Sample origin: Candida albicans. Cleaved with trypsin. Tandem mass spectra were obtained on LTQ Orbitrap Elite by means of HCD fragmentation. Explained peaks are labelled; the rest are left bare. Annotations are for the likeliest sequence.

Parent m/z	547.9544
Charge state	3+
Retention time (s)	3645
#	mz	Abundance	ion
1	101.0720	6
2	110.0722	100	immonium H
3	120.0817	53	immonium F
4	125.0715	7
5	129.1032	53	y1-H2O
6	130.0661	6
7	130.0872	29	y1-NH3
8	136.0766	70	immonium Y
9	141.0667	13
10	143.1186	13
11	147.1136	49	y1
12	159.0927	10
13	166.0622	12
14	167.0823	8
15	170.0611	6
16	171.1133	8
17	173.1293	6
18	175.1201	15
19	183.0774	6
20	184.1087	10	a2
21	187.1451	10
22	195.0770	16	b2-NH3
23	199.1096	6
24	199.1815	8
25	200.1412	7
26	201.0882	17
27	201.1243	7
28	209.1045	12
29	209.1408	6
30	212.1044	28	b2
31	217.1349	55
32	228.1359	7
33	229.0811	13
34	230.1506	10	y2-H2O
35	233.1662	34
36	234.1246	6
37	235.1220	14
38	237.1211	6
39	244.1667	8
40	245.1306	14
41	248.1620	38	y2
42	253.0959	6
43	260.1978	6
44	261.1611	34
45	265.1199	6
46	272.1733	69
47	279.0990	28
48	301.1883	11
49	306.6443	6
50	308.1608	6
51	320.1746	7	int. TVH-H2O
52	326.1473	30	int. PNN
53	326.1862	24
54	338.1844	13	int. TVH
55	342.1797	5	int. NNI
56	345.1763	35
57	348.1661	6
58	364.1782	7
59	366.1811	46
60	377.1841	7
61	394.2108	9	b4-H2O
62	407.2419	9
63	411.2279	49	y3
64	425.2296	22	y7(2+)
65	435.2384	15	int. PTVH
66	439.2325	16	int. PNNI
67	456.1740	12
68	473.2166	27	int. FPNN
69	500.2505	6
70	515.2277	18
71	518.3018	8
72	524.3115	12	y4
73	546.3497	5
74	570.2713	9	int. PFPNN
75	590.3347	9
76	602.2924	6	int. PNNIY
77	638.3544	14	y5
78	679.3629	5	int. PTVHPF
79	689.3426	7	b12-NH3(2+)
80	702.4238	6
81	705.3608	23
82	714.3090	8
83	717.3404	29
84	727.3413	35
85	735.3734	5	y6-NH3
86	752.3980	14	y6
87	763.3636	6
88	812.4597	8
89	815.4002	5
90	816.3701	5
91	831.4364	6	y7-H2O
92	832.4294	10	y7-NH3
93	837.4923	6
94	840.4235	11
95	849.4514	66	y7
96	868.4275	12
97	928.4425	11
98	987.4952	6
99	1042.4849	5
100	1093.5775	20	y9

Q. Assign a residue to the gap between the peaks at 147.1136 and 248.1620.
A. The spacing comes out at 101.0484. That corresponds to threonine (T), residue mass 101.0477.

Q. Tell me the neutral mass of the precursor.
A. Taking the proton mass 1.00728 off the m/z and then multiplying by 3 gives 1640.841 Da.

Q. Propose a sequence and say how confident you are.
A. NPTVHPFPNNIYTK
Probability correct: 0.99

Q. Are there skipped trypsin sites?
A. No missed sites.

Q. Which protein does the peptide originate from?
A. Mitochondrial 37S ribosomal protein MRPS35 (CAALFM_C205300CA, A0A1D8PHE0), residues 96 to 109.

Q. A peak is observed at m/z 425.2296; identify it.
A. mz=425.2296; ion=y7(2+); description=the last 7 residues (PNNIYTK), charge 2+